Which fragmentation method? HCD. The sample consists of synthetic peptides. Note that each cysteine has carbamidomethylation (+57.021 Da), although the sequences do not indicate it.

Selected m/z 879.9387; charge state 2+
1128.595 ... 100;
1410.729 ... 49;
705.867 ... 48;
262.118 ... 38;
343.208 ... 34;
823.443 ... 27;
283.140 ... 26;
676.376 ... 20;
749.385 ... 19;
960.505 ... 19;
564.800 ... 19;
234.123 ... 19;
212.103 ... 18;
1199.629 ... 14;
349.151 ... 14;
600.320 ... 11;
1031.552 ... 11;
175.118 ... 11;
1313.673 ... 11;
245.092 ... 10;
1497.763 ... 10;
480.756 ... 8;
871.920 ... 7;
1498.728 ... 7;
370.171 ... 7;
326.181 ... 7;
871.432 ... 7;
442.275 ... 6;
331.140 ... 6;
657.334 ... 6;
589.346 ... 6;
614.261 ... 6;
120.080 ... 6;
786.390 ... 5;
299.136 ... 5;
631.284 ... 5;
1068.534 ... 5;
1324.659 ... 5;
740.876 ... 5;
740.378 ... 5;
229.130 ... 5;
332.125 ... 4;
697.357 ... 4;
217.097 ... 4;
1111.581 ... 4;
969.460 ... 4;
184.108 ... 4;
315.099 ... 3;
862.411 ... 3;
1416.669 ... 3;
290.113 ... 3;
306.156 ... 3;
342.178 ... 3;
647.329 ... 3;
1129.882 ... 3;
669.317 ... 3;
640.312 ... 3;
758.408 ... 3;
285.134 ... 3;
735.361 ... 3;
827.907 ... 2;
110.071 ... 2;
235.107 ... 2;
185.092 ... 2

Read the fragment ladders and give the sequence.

From precursor m/z 879.9387 and charge 2+, the neutral mass comes to 1757.863 Da.

From the C-terminus, the y series, with water plus one proton (19.018) as its origin:
y1 175.118: +156.100 = R
y3 343.208: +168.090 = possibly A + P (order not shown)
y4 442.275: +99.067 = V
y5 589.346: +147.071 = F
y6 676.376: +87.030 = S
y7 823.443: +147.067 = F
y8 960.505: +137.062 = H
y9 1031.552: +71.047 = A
y10 1128.595: +97.043 = P
y11 1199.629: +71.034 = A
y12 1313.673: +114.044 = N
y13 1410.729: +97.056 = P
y14 1497.763: +87.034 = S
Mass difference, last y ion to MH+: 261.11 = possibly F + N (order not shown)

b series, reading in from the N-terminus, initial value a proton (1.007):
b2 262.118: +261.111 = possibly F + N (order not shown)
b3 349.151: +87.033 = S
b ion 631.284: +282.133 = a gap (residues unknown)
b ion 1416.669: +785.385 = a gap (residues unknown)
Going from the last b ion to the whole peptide (MH+ minus water): 324.19 = a gap (residues unknown)

These singly charged ions give only part of the sequence: {261.111}SPNAPAHFSFV{168.090}R.

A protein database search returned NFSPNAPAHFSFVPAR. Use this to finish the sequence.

The gap of 261.111 is NF, calculated 261.111.
The gap of 168.090 is PA, calculated 168.090.
The peptide's calculated mass is 1757.864 Da.

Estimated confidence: 99%
Explained peaks:
110.071	imm H
120.080	imm F
175.118	y1
184.108	internal-PN-CO
185.092	internal-SP
212.103	internal-PN
217.097	internal-FS-H2O
229.130	y2-NH3
234.123	a2
235.107	internal-FS
245.092	b2-NH3
262.118	b2
283.140	internal-PNA
285.134	internal-HF
299.136	internal-SPN
306.156	internal-PAH
326.181	y3-NH3
331.140	b3-H2O
332.125	b3-NH3
343.208	y3
349.151	b3
370.171	internal-SPNA
442.275	y4
480.756	y8^2+
564.800	y10^2+
589.346	y5
600.320	y11^2+
614.261	b6-NH3
631.284	b6
657.334	y12^2+
676.376	y6
697.357	y13-NH3^2+
705.867	y13^2+
740.378	y14-H2O^2+
740.876	y14-NH3^2+
749.385	y14^2+
823.443	y7
871.432	parent-NH3^2+
960.505	y8
1031.552	y9
1128.595	y10
1199.629	y11
1313.673	y12
1410.729	y13
1416.669	b13
1497.763	y14